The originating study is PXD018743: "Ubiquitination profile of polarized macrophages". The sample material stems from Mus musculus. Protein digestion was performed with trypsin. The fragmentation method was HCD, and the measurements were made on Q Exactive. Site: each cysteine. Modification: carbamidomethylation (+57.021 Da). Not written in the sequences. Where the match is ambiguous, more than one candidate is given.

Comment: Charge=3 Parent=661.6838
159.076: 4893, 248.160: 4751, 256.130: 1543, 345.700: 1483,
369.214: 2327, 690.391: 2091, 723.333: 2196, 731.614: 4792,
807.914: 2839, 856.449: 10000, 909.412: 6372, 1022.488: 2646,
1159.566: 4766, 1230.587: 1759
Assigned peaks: 856.449 is y15++ | 909.412 is y7 | 159.076 is b2 | 1159.566 is y9 | 248.160 is y2 | 807.914 is y14++ | 1022.488 is y8 | 369.214 is b4 | 723.333 is y6 | 1230.587 is y10 | 256.130 is int. PSA
Putative peptide: TGLPSALLAHIWSLCDTK
ID confidence: confident
PTMs: only the fixed ones
Elemental formula: C89H143N23O26S
Monoisotopic mass: 1982.0295 Da
Explained intensity: 84%
Backbone bonds with an ion: 9 of 17
Species: Mus musculus
Observed mass: 1982.030 Da
Residues whose order the peaks leave open: T1-G2, S5-L8, S13-D16, T17-K18